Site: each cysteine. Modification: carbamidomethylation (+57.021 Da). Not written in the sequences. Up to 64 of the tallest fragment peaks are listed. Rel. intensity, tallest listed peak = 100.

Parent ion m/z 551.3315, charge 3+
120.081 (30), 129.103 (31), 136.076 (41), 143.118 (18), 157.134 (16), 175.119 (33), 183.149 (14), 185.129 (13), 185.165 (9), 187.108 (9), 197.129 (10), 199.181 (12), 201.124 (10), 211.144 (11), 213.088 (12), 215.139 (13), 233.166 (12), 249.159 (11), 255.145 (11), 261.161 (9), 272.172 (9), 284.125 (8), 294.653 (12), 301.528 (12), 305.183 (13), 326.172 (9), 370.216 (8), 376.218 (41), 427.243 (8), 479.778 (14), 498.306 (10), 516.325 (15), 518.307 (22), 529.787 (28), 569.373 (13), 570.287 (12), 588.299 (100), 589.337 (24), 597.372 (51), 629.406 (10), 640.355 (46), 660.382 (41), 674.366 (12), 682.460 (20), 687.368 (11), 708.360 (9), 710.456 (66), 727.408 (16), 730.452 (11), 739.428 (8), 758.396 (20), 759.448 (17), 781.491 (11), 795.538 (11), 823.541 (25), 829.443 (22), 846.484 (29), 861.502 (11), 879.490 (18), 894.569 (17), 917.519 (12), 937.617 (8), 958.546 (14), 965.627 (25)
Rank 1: LRDLVILAAVPDAGTK
Posterior probability: 99%
Competing matches: none found
Modifications: none
Elemental formula: C74H130N20O22
Theoretical neutral mass: 1650.9669 Da
Bonds covered: 9 of 15
Fragment ions: y1-H2O+ = 129.103 | internal PDA = 284.125 | y6++ = 294.653 | y3+ = 305.183 | y4+ = 376.218 | b4+ = 498.306 | y6-H2O+ = 570.287 | y6+ = 588.299 | b5+ = 597.372 | a6+ = 682.460 | y7+ = 687.368 | b6+ = 710.456 | b7+ = 823.541 | y9+ = 829.443 | b8+ = 894.569

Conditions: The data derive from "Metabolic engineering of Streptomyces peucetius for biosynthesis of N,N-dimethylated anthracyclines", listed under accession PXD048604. The sample was prepared from Streptomyces peucetius subsp. caesius. Peptides were generated by digestion with trypsin. Instrument: Q Exactive HF, HCD.